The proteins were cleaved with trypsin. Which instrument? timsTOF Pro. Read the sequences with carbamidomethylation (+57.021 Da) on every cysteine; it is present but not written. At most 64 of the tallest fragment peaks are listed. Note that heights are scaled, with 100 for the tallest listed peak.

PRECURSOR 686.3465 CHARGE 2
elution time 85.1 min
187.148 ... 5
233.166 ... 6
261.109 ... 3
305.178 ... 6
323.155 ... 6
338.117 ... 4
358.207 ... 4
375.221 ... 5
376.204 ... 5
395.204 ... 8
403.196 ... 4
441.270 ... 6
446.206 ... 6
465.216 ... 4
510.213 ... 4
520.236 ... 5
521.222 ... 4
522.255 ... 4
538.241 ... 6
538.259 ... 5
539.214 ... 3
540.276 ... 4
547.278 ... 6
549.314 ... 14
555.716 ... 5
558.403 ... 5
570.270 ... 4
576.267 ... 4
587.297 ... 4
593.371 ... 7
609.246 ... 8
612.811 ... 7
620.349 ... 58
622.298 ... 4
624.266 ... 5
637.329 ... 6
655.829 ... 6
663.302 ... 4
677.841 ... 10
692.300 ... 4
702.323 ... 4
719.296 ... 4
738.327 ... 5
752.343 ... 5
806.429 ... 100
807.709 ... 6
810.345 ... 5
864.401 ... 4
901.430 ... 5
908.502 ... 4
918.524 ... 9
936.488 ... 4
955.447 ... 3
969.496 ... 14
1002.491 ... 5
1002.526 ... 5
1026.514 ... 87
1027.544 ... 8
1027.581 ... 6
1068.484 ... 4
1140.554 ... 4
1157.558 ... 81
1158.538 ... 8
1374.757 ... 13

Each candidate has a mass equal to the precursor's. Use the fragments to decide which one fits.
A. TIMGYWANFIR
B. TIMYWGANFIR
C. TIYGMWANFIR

Result: A, TIMGYWANFIR. Ion matches (b and y): 8 for A, 5 for B and 5 for C.

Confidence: very high, 99%
Fragment ions:
395.204,y6-NH3++
403.196,b4
465.216,internal IMGY
549.314,y4
620.349,y5
677.841,p-NH3++
752.343,b6
806.429,y6
969.496,y7
1026.514,y8
1157.558,y9